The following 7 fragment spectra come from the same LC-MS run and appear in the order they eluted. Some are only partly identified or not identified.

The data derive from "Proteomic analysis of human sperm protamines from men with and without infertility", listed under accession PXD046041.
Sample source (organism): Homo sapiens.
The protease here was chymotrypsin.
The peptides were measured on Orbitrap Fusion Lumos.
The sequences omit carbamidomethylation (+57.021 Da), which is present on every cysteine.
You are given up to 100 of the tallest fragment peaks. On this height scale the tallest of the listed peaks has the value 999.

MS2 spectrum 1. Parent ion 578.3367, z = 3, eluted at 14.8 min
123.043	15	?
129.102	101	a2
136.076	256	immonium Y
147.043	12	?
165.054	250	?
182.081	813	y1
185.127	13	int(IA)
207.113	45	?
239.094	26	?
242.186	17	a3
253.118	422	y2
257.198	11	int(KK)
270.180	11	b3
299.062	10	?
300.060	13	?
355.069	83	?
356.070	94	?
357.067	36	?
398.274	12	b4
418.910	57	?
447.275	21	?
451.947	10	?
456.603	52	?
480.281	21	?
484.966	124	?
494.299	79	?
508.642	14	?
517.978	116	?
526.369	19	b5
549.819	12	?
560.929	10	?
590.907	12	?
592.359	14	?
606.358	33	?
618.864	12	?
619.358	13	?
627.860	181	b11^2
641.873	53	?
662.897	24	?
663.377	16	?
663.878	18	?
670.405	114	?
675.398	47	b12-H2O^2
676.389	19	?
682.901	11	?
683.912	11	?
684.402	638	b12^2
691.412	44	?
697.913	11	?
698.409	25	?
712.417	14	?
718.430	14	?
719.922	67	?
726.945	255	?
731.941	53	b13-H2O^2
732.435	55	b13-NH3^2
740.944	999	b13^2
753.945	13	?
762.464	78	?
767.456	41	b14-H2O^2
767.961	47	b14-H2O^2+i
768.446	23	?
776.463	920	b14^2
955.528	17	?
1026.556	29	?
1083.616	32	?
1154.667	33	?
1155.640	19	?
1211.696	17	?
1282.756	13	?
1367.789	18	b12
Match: VGIKKKEERADLIAY
Reliability: confident
Intensity explained: 68%
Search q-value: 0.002
Protein's organism: Homo sapiens
Order taken from the database: V1-I3, K6-D11

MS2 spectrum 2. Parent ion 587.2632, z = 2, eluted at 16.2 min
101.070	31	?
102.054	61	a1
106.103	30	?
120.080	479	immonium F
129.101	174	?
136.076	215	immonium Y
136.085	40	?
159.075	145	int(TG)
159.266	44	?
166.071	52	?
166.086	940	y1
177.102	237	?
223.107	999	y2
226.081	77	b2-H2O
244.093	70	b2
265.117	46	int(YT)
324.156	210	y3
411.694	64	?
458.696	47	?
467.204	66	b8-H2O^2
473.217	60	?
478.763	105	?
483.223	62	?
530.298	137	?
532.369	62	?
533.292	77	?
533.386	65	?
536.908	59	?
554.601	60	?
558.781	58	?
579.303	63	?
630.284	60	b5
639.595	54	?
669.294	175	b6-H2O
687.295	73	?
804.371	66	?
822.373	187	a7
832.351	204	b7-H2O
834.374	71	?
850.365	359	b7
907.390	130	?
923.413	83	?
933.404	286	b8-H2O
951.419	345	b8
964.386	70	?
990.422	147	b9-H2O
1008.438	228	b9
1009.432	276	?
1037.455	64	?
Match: ENTREGYTGF
Reliability: confident
Intensity explained: 69%
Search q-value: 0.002
Protein's organism: Homo sapiens
Order taken from the database: E1-N2, T3-E5, G6-Y7

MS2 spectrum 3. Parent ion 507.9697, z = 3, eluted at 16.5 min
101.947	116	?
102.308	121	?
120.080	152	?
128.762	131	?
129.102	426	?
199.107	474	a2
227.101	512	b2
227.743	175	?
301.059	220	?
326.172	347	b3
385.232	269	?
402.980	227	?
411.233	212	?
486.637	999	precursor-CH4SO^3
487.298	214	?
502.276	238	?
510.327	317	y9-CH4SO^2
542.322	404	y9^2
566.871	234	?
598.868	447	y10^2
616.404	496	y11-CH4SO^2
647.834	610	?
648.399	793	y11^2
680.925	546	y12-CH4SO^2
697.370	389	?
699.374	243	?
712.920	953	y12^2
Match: PEVLPKPRM[Oxidation]RGLL
Reliability: leaning
Other possibilities: PEVLP[Oxidation]KPRMRGLL (doubtful); PEVLPKP[Oxidation]RMRGLL (doubtful)
The doubt is over which residue is modified.
Protein's organism: Homo sapiens

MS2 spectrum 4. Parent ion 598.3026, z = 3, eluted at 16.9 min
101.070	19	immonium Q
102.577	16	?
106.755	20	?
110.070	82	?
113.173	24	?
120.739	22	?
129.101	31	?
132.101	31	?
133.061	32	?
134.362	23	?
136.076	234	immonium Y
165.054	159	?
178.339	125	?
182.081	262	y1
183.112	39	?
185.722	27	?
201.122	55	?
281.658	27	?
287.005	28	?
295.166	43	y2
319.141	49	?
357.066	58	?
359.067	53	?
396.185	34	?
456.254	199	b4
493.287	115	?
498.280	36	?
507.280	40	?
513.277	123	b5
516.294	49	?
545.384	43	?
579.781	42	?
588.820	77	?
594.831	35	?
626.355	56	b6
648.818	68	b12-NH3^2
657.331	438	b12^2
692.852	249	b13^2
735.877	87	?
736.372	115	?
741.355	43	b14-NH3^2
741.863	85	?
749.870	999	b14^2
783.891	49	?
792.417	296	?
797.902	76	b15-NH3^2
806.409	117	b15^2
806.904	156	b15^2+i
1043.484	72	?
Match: RAIDGINQRSSDANLY
Reliability: fairly confident
Intensity explained: 60%
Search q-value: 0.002
Protein's organism: Homo sapiens
Order taken from the database: R1-D4, N7-D12

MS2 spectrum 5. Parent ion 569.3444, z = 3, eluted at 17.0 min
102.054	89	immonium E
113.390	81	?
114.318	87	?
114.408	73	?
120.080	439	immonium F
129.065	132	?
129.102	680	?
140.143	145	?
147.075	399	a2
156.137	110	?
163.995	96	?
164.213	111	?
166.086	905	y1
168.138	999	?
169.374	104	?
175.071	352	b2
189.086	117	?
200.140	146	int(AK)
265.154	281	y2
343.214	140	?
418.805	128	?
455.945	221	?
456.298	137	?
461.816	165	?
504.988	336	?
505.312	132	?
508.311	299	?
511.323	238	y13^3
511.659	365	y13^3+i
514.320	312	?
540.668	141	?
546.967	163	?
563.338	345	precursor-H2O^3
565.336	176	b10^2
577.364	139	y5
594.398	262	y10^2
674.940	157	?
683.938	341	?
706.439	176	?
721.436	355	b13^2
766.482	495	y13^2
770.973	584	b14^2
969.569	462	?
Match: SSSEKIQKLKIAKVF
Reliability: fairly confident
Intensity explained: 48%
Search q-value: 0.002
Protein's organism: Bos taurus
Order taken from the database: S3-K5, I6-K10, I11-K13

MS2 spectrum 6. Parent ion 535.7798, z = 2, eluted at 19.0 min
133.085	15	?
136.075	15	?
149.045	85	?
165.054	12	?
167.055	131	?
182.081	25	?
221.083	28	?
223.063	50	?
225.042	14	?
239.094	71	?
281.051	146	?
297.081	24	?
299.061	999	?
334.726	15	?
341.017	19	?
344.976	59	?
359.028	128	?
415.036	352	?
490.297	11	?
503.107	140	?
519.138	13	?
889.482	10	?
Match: none found

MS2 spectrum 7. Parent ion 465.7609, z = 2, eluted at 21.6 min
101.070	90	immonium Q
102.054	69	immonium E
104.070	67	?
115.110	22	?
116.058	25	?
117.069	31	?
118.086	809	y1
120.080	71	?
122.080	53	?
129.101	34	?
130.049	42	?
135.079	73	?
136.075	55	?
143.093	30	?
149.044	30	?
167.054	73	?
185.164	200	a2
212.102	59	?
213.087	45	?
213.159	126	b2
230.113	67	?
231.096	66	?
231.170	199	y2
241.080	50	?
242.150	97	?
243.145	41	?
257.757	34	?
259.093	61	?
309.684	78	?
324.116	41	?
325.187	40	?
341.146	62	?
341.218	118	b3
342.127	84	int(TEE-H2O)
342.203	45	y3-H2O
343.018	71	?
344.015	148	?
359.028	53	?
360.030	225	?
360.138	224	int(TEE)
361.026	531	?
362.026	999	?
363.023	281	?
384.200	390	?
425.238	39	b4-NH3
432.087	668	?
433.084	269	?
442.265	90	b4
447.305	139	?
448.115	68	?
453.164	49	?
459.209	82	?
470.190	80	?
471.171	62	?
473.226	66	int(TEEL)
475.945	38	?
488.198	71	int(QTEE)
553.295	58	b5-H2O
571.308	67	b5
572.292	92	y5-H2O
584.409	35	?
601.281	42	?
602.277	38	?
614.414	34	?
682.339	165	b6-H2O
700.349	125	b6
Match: VLQTEELV
Reliability: confident
Intensity explained: 33%
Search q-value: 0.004
Order taken from the database: V1-L2